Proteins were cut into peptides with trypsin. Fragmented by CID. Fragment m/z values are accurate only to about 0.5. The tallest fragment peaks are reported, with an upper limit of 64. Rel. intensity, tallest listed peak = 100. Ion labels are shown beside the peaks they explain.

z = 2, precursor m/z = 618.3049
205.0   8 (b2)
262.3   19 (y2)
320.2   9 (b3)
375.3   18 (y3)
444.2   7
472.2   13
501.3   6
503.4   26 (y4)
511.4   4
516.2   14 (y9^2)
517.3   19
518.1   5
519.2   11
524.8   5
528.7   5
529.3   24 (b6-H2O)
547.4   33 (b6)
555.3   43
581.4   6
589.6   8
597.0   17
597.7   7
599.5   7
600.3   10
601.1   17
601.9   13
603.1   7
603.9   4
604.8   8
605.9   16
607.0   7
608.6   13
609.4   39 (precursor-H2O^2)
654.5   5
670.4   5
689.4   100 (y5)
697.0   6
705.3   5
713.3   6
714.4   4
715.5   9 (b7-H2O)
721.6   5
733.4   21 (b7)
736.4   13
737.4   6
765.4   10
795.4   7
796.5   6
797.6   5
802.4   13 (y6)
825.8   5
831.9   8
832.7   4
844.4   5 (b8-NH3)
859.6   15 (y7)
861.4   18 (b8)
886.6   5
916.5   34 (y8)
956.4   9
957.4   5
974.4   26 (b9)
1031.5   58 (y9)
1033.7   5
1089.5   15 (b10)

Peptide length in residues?
11 residues.

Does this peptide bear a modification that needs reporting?
No, there is none to report.

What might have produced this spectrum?
#1 GFDGGIWQIDK | 0.99

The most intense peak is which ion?
m/z 689.4, ion y5, the last 5 residues (WQIDK), charge 1+.

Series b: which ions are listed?
b2, b3, b6, b7, b8, b9 and b10.

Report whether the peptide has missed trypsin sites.
None.

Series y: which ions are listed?
y2, y3, y4, y5, y6, y7, y8 and y9.